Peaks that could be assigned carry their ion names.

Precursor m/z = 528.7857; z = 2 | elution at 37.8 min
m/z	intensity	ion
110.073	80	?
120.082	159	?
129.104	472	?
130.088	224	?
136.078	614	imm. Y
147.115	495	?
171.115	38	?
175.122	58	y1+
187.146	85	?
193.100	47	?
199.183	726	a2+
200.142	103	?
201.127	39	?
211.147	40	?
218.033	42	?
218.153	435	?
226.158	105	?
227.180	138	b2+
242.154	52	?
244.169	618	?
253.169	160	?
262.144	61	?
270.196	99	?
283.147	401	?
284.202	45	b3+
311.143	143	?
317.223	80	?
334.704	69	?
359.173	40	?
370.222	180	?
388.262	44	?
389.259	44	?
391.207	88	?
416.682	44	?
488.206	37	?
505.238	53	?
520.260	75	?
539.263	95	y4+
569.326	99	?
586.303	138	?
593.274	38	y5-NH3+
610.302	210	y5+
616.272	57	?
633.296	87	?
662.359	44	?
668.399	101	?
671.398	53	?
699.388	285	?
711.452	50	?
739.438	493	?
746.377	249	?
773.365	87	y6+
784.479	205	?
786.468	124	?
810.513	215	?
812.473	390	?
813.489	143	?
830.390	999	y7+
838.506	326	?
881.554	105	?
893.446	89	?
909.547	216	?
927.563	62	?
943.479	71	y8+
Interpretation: LIGYASNYR [confident, 99%]
Mods: none | Intensity explained: 27% | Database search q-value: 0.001 | Protein match: dextransucrase (KIJ07_01180, A0ABS7V231) | Residues: 1825-1833 | Stretches of unproven order: S6-Y8

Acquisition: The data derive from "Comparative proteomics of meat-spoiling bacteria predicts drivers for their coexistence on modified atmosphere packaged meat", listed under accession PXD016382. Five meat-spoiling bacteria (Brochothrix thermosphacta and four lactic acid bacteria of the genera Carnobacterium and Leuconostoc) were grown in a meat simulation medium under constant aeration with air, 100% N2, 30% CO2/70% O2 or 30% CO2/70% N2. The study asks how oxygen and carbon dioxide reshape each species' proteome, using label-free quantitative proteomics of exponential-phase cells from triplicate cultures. The sample: material: bacterial cells; medium: meat simulation medium; time: exponential growth phase. Digestion was done with trypsin. MS2 spectra: HCD, acquired on Q Exactive HF-X.